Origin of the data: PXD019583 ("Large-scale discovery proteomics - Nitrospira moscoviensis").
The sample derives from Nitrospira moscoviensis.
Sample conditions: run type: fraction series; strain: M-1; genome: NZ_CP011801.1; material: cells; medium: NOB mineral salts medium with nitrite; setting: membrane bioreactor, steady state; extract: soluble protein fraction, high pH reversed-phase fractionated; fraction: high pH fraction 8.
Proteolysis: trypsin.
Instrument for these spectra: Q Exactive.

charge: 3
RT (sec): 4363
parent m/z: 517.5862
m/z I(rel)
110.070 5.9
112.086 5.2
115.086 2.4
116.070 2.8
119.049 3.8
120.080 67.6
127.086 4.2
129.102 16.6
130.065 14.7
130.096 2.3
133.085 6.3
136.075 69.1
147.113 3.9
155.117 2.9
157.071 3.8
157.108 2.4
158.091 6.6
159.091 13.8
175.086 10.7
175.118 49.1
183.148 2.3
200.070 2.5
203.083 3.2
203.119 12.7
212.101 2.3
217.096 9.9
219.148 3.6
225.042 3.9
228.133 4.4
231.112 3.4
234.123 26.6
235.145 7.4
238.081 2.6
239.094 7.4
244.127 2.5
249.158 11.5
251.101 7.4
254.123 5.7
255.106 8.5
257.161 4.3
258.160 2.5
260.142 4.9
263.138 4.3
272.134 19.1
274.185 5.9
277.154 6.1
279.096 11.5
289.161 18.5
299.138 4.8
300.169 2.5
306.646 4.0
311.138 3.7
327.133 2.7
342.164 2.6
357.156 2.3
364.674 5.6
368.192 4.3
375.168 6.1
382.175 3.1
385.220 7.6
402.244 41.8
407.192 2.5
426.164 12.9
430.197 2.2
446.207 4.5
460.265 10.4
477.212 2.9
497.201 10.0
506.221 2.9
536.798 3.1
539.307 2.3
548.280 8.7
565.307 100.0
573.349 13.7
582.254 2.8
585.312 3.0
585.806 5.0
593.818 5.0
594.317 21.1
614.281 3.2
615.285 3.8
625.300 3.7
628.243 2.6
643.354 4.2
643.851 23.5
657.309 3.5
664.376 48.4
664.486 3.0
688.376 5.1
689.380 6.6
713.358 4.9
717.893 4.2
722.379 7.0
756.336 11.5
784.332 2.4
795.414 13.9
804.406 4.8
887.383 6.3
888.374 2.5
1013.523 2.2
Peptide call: MKDYFAMVYLNR
Match probability: 0.99
Modifications: none
Precursor mass error: -3.5 ppm
Share of listed intensity explained: 60%
Stretches of unproven order: M1-K2, F5-A6
Fragment assignments: 175.118: y1 +R | 289.161: y2 +N | 402.244: y3 +L | 565.307: y4 +Y | 664.376: y5 +V | 795.414: y6 +M | 1013.523: y8 +FA | 260.142: b2 +MK | 375.168: b3 +D | 756.336: b6 +YFA | 887.383: b7 +M | 157.108: y1-H2O | 158.091: y1-NH3 | 272.134: y2-NH3 | 385.220: y3-NH3 | 548.280: y4-NH3 | 357.156: b3-H2O | 203.083: int AM | 228.133: int LN | 235.145: int VY-CO | 244.127: int KD | 249.158: int YL-CO | 251.101: int DY-CO | 263.138: int VY | 277.154: int YL | 279.096: int DY | 311.138: int YF | 382.175: int YFA | 407.192: int KDY | 426.164: int DYF | 497.201: int DYFA | 112.086: immonium R-NH3 | 120.080: immonium F | 136.075: immonium Y